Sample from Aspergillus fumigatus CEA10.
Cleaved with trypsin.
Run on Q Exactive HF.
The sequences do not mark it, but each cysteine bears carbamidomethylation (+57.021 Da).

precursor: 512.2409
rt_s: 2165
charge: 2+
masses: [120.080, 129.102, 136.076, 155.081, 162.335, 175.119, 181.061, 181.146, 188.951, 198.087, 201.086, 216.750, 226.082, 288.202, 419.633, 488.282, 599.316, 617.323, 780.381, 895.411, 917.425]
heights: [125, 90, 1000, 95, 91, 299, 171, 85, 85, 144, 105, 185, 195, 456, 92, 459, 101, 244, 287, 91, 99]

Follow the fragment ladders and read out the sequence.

Precursor (2+) at m/z 512.2409: neutral mass 1022.467 Da.

Start at 19.018 (water plus a proton) and follow the y series from the C-terminus:
y1 175.119: +156.101 = R
y2 288.202: +113.083 = L/I
y4 488.282: +200.080 = possibly A + E (order not shown)
y5 617.323: +129.041 = E
y6 780.381: +163.058 = Y
y7 895.411: +115.030 = D
Step from the last y ion to MH+: 128.06 = Q

Combined: QDYE(200.080 Da)LR. These steps give only the mass of each gap. Any L could be I.

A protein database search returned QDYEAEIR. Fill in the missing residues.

200.080: AE, 200.080 by calculation
Calculated mass 1022.467 Da; observed 1022.467 Da.

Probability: 99%
Assignments: imm(Y) at 136.076 | y1 at 175.119 | internal-EA at 201.086 | b2-H2O at 226.082 | y2 at 288.202 | y4 at 488.282 | y5-H2O at 599.316 | y5 at 617.323 | y6 at 780.381 | y7 at 895.411